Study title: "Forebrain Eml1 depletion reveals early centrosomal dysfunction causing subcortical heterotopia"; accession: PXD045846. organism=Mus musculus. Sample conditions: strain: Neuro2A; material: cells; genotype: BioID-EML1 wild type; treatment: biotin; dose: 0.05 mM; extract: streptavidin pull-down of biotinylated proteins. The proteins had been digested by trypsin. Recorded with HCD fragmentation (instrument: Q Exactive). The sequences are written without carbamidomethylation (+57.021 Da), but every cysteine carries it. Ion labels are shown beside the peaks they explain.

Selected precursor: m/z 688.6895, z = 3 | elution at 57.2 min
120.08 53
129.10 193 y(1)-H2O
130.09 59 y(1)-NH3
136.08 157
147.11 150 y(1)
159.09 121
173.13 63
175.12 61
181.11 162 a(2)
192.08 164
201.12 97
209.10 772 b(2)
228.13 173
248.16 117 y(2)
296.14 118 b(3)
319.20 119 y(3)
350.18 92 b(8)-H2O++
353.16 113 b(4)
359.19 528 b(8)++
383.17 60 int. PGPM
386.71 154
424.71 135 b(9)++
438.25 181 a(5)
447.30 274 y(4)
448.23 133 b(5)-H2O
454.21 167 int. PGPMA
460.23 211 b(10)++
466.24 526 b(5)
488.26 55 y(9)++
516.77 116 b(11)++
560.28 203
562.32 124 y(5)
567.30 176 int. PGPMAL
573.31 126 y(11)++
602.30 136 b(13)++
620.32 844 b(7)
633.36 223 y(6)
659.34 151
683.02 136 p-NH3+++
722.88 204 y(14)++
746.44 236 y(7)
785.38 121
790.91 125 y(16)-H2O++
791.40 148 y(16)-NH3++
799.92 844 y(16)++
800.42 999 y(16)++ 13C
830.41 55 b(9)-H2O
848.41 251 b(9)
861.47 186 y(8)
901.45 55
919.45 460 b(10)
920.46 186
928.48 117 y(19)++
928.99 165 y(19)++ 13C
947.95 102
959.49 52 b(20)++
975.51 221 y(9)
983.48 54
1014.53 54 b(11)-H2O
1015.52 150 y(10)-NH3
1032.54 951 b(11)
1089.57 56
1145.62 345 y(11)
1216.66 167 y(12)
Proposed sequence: AHSGLPGPMALGNDLADKATK (confidence 99%)
Modifications: none
Formula: C88H146N26O29S
Calculated mass: 2063.0470 Da
Precursor mass error: -0.1 ppm
Bonds covered: 18 of 20
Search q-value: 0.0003